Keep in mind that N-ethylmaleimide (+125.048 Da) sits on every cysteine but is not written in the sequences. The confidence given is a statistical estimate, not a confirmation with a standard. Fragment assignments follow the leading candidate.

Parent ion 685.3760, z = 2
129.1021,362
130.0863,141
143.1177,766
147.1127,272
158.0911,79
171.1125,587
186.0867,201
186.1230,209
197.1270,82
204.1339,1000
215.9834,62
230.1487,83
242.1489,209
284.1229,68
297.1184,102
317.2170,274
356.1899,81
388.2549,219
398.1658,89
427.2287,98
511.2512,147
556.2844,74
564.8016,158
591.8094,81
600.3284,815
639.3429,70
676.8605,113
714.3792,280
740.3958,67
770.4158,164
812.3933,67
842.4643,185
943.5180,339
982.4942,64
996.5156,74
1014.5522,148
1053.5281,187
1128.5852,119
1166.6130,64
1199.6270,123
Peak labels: 147.11 is y1 +K, 204.13 is y2 +G, 317.22 is y3 +I, 388.25 is y4 +A, 600.33 is y6 +PD, 714.38 is y7 +N, 842.46 is y8 +K, 943.52 is y9 +T, 1014.55 is y10 +A, 1128.59 is y11 +N, 564.80 is y11++, 1199.63 is y12 +A, 171.11 is b2 +GI, 242.15 is b3 +A, 356.19 is b4 +N, 427.23 is b5 +A, 770.42 is b8 +TKN, 982.49 is b10 +PD, 1053.53 is b11 +A, 1166.61 is b12 +I, 129.10 is y1-H2O, 130.09 is y1-NH3, 186.12 is y2-H2O, 556.28 is y11-NH3++, 591.81 is y12-NH3++, 511.25 is b6-NH3, 639.34 is b7-NH3, 143.12 is a2, 676.86 is p-NH3++, 158.09 is AN-CO internal, 186.09 is AN internal, 230.15 is TK internal, 284.12 is PDA internal, 398.17 is NPDA internal
Best candidate: GIANATKNPDAIGK [secure, 99%]
PTMs: none; Elemental formula: C58H100N18O20; Calculated mass: 1368.7361 Da; Intensity explained: 95%; Cleavages seen: 11 of 13; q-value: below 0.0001; Protein: NADH dehydrogenase [ubiquinone] 1 alpha subcomplex subunit 9, mitochondrial (Ndufa9, Q5BK63); Species: Rattus norvegicus; Precursor neutral mass: 1368.737 Da; Stretches of unproven order: G1-I2, P9-D10

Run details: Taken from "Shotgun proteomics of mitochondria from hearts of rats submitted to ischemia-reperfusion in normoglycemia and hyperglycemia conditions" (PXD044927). The biological source of the sample is Rattus norvegicus. Sample details: material: cardiac mitochondria; treatment: ex vivo ischemia-reperfusion; medium: hyperglycemic Krebs-Henseleit buffer. The digest was prepared with trypsin. MS/MS acquired on Q Exactive HF.